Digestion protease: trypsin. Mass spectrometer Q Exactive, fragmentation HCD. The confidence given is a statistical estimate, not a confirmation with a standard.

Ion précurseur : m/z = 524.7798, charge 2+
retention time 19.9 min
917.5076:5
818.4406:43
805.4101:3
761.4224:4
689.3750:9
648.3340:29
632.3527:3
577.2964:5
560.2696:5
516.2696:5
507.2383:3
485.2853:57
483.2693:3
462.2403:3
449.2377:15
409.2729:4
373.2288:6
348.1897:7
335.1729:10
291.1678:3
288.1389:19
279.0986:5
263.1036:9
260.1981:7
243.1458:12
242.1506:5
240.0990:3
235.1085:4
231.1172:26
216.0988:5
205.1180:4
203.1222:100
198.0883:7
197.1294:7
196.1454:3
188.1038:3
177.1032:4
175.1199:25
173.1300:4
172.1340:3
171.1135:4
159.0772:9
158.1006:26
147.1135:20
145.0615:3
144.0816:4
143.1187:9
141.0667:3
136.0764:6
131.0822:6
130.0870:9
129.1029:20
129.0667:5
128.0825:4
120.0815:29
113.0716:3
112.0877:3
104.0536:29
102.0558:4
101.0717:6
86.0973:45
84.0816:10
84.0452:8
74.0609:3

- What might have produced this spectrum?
  MVGIAQTGSGK [0.99]

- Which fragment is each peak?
  * 147.11 = y1+
* 291.17 = y3+
* 348.19 = y4+
* 449.24 = y5+
* 577.30 = y6+
* 648.33 = y7+
* 761.42 = y8+
* 818.44 = y9+
* 917.51 = y10+
* 231.12 = b2+
* 288.14 = b3+
* 129.10 = y1-H2O+
* 130.09 = y1-NH3+
* 560.27 = y6-NH3+
* 203.12 = a2+
* 516.27 = parent-NH3++
* 131.08 = TG-CO internal
* 141.07 = TG-H2O internal
* 143.12 = GI-CO internal
* 145.06 = GS internal
* 159.08 = TG internal
* 171.11 = GI internal
* 242.15 = GIA internal
* 74.06 = Imm-T
* 84.05 = Imm-Q-NH3
* 84.08 = Imm-K-NH3
* 86.10 = Imm-L/I
* 101.07 = Imm-Q
* 104.05 = Imm-M

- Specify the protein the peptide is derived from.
  Probable ATP-dependent RNA helicase DDX17 (DDX17, Q92841), residues 211 to 221.

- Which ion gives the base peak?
  The ion a2+ accounts for m/z 203.1222: the first 2 residues (MV), charge 1+, minus CO.